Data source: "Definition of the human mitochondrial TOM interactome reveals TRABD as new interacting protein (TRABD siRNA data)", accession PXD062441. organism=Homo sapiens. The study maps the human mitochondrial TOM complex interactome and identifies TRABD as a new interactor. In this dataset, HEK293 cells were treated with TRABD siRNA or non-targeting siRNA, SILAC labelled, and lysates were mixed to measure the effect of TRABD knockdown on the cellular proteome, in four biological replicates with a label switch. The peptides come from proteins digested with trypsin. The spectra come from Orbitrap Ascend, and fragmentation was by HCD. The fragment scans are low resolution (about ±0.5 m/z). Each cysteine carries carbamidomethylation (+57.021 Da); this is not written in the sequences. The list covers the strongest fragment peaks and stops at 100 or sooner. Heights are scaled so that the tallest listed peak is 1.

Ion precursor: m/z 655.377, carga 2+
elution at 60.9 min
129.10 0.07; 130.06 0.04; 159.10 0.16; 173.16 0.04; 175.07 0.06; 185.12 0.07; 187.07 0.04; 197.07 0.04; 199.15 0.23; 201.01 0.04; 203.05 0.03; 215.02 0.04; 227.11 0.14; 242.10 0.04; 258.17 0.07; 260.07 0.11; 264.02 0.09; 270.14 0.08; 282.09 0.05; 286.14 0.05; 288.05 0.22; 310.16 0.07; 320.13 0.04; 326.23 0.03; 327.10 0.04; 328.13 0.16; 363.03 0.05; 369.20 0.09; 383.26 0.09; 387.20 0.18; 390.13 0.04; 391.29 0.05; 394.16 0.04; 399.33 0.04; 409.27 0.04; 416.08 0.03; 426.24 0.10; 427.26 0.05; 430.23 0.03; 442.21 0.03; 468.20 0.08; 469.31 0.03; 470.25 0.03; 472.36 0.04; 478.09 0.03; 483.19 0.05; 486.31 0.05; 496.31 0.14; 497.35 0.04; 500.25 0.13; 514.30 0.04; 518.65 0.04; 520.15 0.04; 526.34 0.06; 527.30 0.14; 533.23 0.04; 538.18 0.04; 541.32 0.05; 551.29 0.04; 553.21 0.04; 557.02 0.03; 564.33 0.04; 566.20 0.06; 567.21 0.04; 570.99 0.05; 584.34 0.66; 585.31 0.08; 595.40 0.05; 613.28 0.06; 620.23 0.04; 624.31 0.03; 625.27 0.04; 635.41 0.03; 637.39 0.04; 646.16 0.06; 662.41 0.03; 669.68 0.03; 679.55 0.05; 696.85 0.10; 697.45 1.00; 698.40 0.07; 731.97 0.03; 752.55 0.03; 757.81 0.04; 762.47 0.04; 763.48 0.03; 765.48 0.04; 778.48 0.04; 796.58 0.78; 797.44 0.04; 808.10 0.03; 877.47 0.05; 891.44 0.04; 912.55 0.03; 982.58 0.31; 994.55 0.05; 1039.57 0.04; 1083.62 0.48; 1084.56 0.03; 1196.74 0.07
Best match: LLTWVIGTGSPR[Label:13C(6)15N(4)]
Match confidence: high
PTMs: a heavy SILAC label on R12
Molecular formula: C54[13C]6H98N12[15N]4O16
Calculated mass: 1308.7429 Da
Matched intensity: 57%
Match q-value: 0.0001
Protein: Stalled ribosome sensor GCN1 (GCN1, Q92616)
Organism: Homo sapiens
Neutral mass: 1308.739 Da
Fragment matches:
- imm W, 159.10
- y1, 185.12
- a2, 199.15
- b2, 227.11
- b3-H2O, 310.16
- b3, 328.13
- y3, 369.20
- y4-NH3, 409.27
- y4, 426.24
- a4, 486.31
- b4-H2O, 496.31
- b4-H2O isotope, 497.35
- b4, 514.30
- y5, 527.30
- y6, 584.34
- b5-H2O, 595.40
- y7, 697.45
- y7 isotope, 698.40
- b7-H2O, 765.48
- y8-H2O, 778.48
- y8, 796.58
- y8 isotope, 797.44
- y9, 982.58
- y10, 1083.62
- y10 isotope, 1084.56
- y11, 1196.74